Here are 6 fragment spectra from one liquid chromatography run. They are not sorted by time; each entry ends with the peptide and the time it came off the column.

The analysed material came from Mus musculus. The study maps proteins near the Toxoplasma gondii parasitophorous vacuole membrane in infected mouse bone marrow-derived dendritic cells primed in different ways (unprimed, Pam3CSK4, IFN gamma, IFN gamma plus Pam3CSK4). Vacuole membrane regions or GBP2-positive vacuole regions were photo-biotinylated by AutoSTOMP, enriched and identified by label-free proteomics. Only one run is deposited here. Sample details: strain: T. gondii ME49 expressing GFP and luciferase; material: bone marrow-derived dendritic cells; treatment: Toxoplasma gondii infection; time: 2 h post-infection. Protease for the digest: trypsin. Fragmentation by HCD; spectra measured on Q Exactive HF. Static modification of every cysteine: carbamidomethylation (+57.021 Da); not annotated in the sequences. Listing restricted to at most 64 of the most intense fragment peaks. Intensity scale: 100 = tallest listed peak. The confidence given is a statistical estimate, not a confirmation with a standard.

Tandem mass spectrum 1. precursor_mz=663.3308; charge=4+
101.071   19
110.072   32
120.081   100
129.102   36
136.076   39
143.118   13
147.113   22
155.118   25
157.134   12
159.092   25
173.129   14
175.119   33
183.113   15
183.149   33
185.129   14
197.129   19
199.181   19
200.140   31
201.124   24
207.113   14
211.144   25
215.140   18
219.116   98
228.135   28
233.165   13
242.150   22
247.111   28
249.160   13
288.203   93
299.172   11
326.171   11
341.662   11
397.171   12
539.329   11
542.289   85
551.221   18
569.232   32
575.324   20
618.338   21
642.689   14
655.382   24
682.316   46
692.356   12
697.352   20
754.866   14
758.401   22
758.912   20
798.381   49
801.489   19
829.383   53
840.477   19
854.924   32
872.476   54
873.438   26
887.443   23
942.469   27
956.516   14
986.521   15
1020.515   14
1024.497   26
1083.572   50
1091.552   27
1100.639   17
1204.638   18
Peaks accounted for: {"110.072": "immonium H", "120.081": "immonium F", "173.129": "int. IS-CO", "175.119": "y1", "183.113": "int. IS-H2O", "197.129": "int. TL-H2O", "200.140": "int. NL-CO", "201.124": "int. IS", "215.140": "int. TL", "228.135": "int. NL", "288.203": "y2", "299.172": "int. ANL", "341.662": "b6^2", "551.221": "b5-H2O", "569.232": "b5", "682.316": "b6", "697.352": "y12^2", "754.866": "y13^2", "758.401": "y6", "798.381": "y14^2", "829.383": "b7", "854.924": "y15^2", "873.438": "b16-H2O^2", "887.443": "y7", "942.469": "b8", "1024.497": "y8"}
Best match: HSENTLFIISDAANLHEFHADLR
P(correct): 99%
Competing matches: -
tR = 59.1 min

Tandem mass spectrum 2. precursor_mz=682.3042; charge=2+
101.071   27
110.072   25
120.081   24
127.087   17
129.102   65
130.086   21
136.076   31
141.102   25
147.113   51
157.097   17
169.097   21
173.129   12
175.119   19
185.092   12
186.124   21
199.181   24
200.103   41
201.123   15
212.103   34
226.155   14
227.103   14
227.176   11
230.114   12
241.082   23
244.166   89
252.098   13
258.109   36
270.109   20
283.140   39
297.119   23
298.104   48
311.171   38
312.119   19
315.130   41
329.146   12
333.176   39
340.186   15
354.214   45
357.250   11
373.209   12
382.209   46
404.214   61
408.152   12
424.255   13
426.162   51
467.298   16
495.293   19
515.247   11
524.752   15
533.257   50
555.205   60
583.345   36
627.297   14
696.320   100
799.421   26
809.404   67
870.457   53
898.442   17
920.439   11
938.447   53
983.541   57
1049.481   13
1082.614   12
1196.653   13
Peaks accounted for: {"101.071": "immonium Q", "129.102": "y1-H2O", "130.086": "y1-NH3", "136.076": "immonium Y", "147.113": "y1", "258.109": "int. EAG", "270.109": "a3", "298.104": "b3", "315.130": "int. DAQ", "329.146": "int. AQE", "333.176": "y3", "404.214": "y4", "408.152": "b4-H2O", "426.162": "b4", "515.247": "y5-H2O", "524.752": "y9-H2O^2", "533.257": "y5", "555.205": "b5", "696.320": "y6", "809.404": "y7", "920.439": "y8-H2O", "938.447": "y8", "1049.481": "y9-NH3"}
Best match: (pyro)-QDAQELYEAGEK
P(correct): 99%
Competing matches: -
tR = 45.4 min

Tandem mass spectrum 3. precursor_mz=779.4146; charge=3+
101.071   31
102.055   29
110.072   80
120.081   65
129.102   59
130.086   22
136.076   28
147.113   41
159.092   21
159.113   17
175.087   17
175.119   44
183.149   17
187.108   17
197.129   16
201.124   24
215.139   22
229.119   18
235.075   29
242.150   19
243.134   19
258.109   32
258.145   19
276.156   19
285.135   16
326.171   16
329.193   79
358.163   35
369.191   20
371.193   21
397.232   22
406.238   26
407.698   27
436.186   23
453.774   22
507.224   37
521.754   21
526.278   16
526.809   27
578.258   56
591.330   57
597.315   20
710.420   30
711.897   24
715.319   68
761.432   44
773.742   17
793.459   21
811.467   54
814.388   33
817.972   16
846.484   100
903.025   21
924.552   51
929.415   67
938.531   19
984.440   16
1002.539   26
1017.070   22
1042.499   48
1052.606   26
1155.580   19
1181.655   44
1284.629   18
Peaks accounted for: {"101.071": "immonium Q", "102.055": "immonium E", "110.072": "immonium H", "129.102": "y1-H2O", "130.086": "y1-NH3", "147.113": "y1", "197.129": "int. TL-H2O", "201.124": "int. LD-CO", "215.139": "int. TL", "229.119": "int. LD", "242.150": "int. LQ", "243.134": "int. EL", "258.109": "int. QE", "258.145": "y2-H2O", "276.156": "y2", "358.163": "y6^2", "371.193": "int. LQE", "397.232": "b7-H2O^2", "406.238": "b7^2", "407.698": "y7^2", "436.186": "y3", "453.774": "b8-H2O^2", "507.224": "y4", "521.754": "y9^2", "526.809": "b9^2", "578.258": "y5", "591.330": "b10^2", "710.420": "b6", "715.319": "y6", "773.742": "prec-NH3^3", "793.459": "b7-H2O", "811.467": "b7", "814.388": "y7", "924.552": "b8", "929.415": "y8", "1042.499": "y9", "1052.606": "b9", "1155.580": "y10", "1181.655": "b10", "1284.629": "y11"}
Best match: LRLPTETLQELLDVHAACEK
P(correct): 99%
Competing matches: -
tR = 61.7 min

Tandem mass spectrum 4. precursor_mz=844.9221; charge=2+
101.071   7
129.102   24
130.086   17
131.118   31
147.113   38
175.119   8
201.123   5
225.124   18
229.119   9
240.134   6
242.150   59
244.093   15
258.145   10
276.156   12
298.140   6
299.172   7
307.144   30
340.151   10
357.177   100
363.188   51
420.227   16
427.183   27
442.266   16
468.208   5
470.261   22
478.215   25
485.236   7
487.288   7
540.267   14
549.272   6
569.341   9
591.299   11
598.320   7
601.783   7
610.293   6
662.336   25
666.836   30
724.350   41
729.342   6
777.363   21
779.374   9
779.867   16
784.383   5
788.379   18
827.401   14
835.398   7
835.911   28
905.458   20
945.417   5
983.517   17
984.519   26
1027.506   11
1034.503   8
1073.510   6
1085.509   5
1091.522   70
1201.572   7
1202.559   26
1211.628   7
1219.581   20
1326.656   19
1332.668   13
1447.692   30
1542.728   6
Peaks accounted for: {"101.071": "immonium Q", "129.102": "y1-H2O", "130.086": "y1-NH3", "147.113": "y1", "201.123": "int. DL-CO", "225.124": "b2-NH3", "229.119": "int. DL", "242.150": "b2", "244.093": "int. QD", "258.145": "y2-H2O", "276.156": "y2", "299.172": "int. LQG", "340.151": "b3-NH3", "357.177": "b3", "363.188": "y3", "442.266": "a4", "470.261": "b4", "478.215": "y4", "485.236": "int. QDLQ", "591.299": "y5", "598.320": "b5", "601.783": "y11-NH3^2", "610.293": "y11^2", "662.336": "y6", "666.836": "y12^2", "724.350": "y13^2", "777.363": "y7", "779.374": "y14-H2O^2", "779.867": "y14-NH3^2", "784.383": "b7", "788.379": "y14^2", "835.911": "prec-H2O^2", "905.458": "y8", "1027.506": "b9", "1034.503": "y9", "1073.510": "y10-H2O", "1091.522": "y10", "1201.572": "y11-H2O", "1202.559": "y11-NH3", "1211.628": "b11", "1219.581": "y11", "1326.656": "b12", "1332.668": "y12", "1447.692": "y13", "1542.728": "b14"}
Best match: LQDLQGEKDALDSEK
P(correct): 99%
Competing matches: -
tR = 34.2 min

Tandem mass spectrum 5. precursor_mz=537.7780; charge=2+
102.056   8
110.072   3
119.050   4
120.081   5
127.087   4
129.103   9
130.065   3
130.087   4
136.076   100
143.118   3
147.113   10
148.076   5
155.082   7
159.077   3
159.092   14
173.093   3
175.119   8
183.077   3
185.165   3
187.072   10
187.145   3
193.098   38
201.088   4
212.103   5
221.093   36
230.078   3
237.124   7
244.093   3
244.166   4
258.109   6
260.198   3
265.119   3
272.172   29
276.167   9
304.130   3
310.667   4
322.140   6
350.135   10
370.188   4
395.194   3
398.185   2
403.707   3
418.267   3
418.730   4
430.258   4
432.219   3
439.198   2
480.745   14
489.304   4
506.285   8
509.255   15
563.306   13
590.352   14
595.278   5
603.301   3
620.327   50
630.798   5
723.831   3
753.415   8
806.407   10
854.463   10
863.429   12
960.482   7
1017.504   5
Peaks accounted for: {"129.103": "y1-H2O", "130.087": "y1-NH3", "136.076": "immonium Y", "147.113": "y1", "155.082": "int. TA-H2O", "159.077": "int. AS", "173.093": "int. TA", "193.098": "a2", "221.093": "b2", "237.124": "int. YT-CO", "260.198": "y2", "265.119": "int. YT", "304.130": "b3-H2O", "322.140": "b3", "418.267": "y4", "418.730": "y8-H2O^2", "489.304": "y5", "590.352": "y6", "753.415": "y7", "854.463": "y8"}
Best match: GYTYTASAIK
P(correct): 99%
Competing matches: -
tR = 30.8 min

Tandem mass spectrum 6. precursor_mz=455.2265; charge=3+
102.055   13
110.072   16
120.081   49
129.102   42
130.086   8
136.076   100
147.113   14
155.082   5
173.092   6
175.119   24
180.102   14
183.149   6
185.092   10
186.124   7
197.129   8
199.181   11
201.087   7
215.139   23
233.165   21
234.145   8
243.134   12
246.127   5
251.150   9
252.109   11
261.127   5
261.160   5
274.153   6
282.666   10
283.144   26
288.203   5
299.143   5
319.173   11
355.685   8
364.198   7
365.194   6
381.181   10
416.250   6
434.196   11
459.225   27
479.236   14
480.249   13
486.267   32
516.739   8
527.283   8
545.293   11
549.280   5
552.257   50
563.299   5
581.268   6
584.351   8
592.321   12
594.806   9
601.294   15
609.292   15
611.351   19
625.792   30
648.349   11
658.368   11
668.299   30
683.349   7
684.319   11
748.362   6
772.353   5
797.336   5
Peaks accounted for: {"102.055": "immonium E", "110.072": "immonium H", "129.102": "y1-H2O", "130.086": "y1-NH3", "136.076": "immonium Y", "147.113": "y1", "234.145": "y2", "365.194": "b3", "381.181": "y3", "416.250": "y4-CH4SO", "479.236": "b4", "480.249": "y4", "545.293": "y5-CH4SO", "592.321": "b5", "609.292": "y5", "625.792": "y10^2", "772.353": "y6"}
Best match: LNHNLYEVM(ox)SK
P(correct): 99%
Competing matches: -
tR = 26.0 min